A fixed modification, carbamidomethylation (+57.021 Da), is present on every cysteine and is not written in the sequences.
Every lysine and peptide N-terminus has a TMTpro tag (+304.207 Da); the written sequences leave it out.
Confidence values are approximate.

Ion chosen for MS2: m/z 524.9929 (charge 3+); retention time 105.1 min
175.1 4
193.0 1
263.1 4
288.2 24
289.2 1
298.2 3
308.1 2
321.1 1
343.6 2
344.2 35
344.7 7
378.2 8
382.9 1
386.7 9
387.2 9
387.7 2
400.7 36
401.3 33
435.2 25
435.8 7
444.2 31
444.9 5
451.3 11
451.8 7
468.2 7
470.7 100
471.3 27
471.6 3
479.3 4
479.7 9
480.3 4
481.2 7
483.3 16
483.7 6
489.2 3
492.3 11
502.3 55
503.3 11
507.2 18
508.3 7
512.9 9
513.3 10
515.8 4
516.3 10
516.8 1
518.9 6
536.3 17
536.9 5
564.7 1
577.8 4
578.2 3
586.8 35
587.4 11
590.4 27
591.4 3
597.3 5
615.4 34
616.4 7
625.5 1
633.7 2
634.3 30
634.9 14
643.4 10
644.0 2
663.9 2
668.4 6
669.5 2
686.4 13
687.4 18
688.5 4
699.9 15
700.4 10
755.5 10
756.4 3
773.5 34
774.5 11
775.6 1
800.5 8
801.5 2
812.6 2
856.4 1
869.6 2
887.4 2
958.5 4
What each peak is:
- y1, 175.1
- y2, 288.2
- y6++ or b4++, 344.2
- y7-H2O++, 378.2
- y7++, 387.2
- b5++, 400.7
- y3, 401.3
- b6++ or y8++, 444.2
- b7-H2O++, 470.7
- b7++, 479.7
- y9-H2O++, 483.3
- y9++, 492.3
- y4, 502.3
- y4 isotope, 503.3
- b8++, 536.3
- b9++, 586.8
- b3, 590.4
- b3 isotope, 591.4
- y5, 615.4
- y5 isotope, 616.4
- b10-H2O++, 634.3
- b10++, 643.4
- y6-H2O, 668.4
- y6-H2O isotope, 669.5
- y6, 686.4
- b4, 687.4
- b4 isotope, 688.5
- b11++, 699.9
- y7-H2O, 755.5
- y7-H2O isotope, 756.4
- y7, 773.5
- y7 isotope, 774.5
- b5, 800.5
- b5 isotope, 801.5
- b7, 958.5
Proposed peptide: GLDPLSALTLLR, 0.99
Chemical formula: C65[13C]7H126N16[15N]2O20
Calculated mass: 1571.9571 Da
Error: -0.2 ppm
Explained intensity: 71%
Bonds covered: 9 of 11
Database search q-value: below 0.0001
Precursor neutral mass: 1571.957 Da

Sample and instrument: Sample origin: Streptomyces formicae. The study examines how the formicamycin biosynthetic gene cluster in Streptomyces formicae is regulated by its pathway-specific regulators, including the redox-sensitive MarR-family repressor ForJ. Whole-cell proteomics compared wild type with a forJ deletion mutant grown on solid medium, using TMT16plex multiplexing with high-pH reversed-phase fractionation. Recorded for this sample: material: whole-cell biomass; medium: SFM agar; time: 5 days growth. Proteolytic enzyme: trypsin. Fragmentation was carried out by CID, with Orbitrap Eclipse as the instrument. Fragments were measured at unit resolution, so match them within 0.5 m/z.